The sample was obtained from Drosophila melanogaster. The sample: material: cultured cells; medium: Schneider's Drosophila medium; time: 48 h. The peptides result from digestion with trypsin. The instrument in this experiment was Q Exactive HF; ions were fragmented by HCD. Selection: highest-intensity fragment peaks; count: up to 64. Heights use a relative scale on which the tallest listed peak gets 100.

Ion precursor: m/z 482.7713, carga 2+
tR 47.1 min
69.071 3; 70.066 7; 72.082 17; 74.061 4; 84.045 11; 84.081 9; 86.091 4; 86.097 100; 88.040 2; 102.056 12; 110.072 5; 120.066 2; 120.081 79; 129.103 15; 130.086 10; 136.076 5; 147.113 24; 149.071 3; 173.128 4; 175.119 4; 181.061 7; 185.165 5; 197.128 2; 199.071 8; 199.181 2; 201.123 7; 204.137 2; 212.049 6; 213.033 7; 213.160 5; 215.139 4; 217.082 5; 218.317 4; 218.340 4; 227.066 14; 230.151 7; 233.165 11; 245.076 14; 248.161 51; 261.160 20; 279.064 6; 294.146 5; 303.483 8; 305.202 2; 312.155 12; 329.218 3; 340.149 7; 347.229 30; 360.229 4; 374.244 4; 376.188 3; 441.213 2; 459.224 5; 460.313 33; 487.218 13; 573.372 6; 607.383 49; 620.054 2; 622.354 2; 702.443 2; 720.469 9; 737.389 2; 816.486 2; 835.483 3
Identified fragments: y1 +K = 147.11, y2 +T = 248.16, y3 +V = 347.23, y4 +L = 460.31, y5 +F = 607.38, y6 +I = 720.47, b2 +ED = 245.08, y1-H2O = 129.10, y1-NH3 = 130.09, y2-H2O = 230.15, y3-H2O = 329.22, b2-H2O = 227.07, b3-H2O = 340.15, b4-H2O = 487.22, a1 = 102.06, a2 = 217.08, internal-VT-CO = 173.13, internal-LV-CO = 185.17, internal-VT = 201.12, internal-LV = 213.16, internal-IF-CO = 233.17, internal-IF = 261.16, internal-FLV = 360.23, internal-IFL = 374.24, internal-DIF = 376.19, immonium V = 72.08, immonium T = 74.06, immonium E-H2O = 84.05, immonium K-NH3 = 84.08, immonium L/I = 86.10, immonium D = 88.04, immonium F = 120.08
Proposed peptides:
* EDIFLVTK (confidence 99%)
Modified residues: none
Formula: C45H73N9O14
Calculated monoisotopic mass: 963.5277 Da
Precursor error: +0.4 ppm
From protein: RH46018p (Ar2, Q8SXE8)
Observed mass: 963.528 Da
Stretches of unproven order: E1-D2